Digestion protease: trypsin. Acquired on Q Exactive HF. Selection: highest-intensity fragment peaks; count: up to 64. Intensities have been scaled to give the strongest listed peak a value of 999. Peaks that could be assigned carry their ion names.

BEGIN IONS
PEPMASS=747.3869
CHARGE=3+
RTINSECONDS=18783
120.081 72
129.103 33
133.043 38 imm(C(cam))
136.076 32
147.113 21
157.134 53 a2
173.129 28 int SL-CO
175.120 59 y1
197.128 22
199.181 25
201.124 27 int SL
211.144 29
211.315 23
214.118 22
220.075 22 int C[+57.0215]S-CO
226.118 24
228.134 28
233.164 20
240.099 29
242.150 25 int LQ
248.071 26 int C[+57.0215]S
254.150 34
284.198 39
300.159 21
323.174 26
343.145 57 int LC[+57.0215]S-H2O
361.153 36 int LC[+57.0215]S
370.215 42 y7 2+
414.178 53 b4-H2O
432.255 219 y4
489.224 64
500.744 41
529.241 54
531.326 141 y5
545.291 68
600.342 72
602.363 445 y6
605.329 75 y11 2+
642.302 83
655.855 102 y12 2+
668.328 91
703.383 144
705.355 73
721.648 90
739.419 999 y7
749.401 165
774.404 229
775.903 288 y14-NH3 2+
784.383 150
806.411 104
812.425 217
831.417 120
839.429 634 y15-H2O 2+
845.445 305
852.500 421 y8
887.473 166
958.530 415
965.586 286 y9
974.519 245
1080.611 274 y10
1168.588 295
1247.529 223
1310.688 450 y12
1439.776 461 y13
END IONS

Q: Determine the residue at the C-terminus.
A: R (arginine).

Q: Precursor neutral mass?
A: 2239.139 Da; that is (m/z − 1.00728) times 3.

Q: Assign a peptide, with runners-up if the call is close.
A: ALC[+57.0215]SLQQETEDLLHAVSLGR, very strong